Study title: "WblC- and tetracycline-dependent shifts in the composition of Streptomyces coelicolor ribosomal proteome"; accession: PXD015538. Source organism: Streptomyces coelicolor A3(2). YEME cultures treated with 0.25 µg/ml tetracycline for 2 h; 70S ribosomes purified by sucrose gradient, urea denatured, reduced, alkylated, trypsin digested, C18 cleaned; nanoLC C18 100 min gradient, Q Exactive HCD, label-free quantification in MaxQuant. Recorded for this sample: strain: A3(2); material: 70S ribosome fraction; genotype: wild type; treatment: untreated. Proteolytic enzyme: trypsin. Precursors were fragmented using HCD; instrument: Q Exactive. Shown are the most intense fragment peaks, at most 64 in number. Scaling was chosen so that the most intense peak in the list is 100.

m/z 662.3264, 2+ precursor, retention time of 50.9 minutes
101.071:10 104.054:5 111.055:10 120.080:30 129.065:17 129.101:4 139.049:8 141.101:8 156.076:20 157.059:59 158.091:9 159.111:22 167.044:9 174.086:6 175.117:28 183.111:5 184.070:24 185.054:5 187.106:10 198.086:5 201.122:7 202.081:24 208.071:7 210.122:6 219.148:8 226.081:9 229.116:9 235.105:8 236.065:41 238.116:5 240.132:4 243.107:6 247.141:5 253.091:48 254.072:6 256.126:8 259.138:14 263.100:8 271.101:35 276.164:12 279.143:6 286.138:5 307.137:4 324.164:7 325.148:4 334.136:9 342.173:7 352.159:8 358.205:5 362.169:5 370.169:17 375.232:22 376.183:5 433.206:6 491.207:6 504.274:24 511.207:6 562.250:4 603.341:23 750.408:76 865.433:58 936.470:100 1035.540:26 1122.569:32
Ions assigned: {"120.08": "F immonium", "158.09": "y1-NH3", "159.11": "int(SV-CO)", "174.09": "a2", "175.12": "y1", "183.11": "int(VT-H2O)", "184.07": "b2-H2O", "187.11": "int(SV)", "201.12": "int(VT)", "202.08": "b2", "219.15": "int(FV-CO)", "229.12": "int(VE)", "235.11": "int(DF-CO)", "247.14": "int(FV)", "259.14": "y2-NH3", "263.10": "int(DF)", "271.10": "b3-H2O", "276.16": "y2", "286.14": "int(VAD)", "334.14": "int(ADF)", "358.21": "y3-NH3", "362.17": "int(DFV)", "370.17": "b4-H2O", "375.23": "y3", "376.18": "int(FVE)", "433.21": "int(VADF)", "491.21": "int(DFVE)", "504.27": "y4", "603.34": "y5", "750.41": "y6", "865.43": "y7", "936.47": "y8", "1035.54": "y9", "1122.57": "y10"}
Suggested sequence: (+57.02)-GSSVADFVEVTR, more likely than not
Precursor neutral mass: 1322.638 Da